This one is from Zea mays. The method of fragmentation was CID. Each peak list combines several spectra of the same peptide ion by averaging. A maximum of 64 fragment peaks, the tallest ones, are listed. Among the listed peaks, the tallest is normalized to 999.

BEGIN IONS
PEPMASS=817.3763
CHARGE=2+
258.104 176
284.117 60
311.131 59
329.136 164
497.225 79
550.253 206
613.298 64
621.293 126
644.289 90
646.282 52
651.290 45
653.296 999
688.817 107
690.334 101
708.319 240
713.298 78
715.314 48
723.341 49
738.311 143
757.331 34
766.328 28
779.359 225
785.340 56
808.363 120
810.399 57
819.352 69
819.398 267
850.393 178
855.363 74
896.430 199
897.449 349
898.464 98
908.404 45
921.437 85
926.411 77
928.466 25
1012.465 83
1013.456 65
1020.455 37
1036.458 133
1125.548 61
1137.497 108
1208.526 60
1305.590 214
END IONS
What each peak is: y(4) (550.253), y(5) +A (621.293), y(6) +S (708.319), y(7) +A (779.359), y(8) +A (850.393), y(9) +A (921.437), y(10) +D (1036.458), y(11) +T (1137.497), y(12) +A (1208.526), y(13) +P (1305.590), y(13)(2+) (653.296), y(14)(2+) +A (688.817), b(3) +ADA (258.104), b(4) +A (329.136), b(6) +PA (497.225), b(8) +TD (713.298), b(10) +AA (855.363), b(11) +A (926.411), b(12) +S (1013.456), y(13)-H2O(2+) (644.289), y(15)-H2O(2+) (715.314), b(4)-H2O (311.131), b(9)-H2O (766.328), b(11)-H2O (908.404), p-H2O(2+) (808.363)
What it could be:
- ADAAPATDAAASAPYDR (confident, 99%)
Modifications: none
Monoisotopic mass: 1632.7380 Da
Matched intensity: 67%
Bond coverage: 11 of 16
Residues the ladder does not order: A1-A3, P14-R17